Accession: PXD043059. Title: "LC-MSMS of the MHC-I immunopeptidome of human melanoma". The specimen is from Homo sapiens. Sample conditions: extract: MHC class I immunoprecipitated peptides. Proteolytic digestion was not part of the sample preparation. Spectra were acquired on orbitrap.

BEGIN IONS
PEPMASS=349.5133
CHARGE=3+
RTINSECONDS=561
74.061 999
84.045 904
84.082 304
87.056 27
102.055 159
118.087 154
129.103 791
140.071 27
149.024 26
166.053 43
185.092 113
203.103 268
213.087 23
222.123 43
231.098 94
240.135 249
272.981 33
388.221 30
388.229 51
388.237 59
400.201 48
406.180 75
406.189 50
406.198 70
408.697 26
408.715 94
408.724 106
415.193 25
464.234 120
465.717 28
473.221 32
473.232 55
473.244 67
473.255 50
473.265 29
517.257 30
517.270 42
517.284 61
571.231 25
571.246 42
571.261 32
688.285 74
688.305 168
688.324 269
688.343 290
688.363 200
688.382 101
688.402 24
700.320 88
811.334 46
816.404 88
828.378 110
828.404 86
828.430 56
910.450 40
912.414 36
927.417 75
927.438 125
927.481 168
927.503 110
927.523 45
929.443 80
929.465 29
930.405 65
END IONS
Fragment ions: 118.087: y1, 388.229: y3, 517.270: y4, 688.343: y6, 408.724: y7++, 473.244: y8++, 231.098: b2, 929.443: b8, 400.201: y7-NH3++, 927.481: y8-H2O, 464.234: y8-H2O++, 213.087: b2-H2O, 912.414: b8-NH3, 74.061: a1, 203.103: a2, 84.045: imm(E-H2O), 84.082: imm(K-NH3), 87.056: imm(N), 102.055: imm(E)
Potential peptides:
- TEKGNERNV, almost certain
Error: +2.7 ppm
Cleavages seen: 6 of 8
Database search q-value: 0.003
Taxon: Homo sapiens
Neutral mass: 1045.518 Da
Stretches of unproven order: G4-N5, R7-N8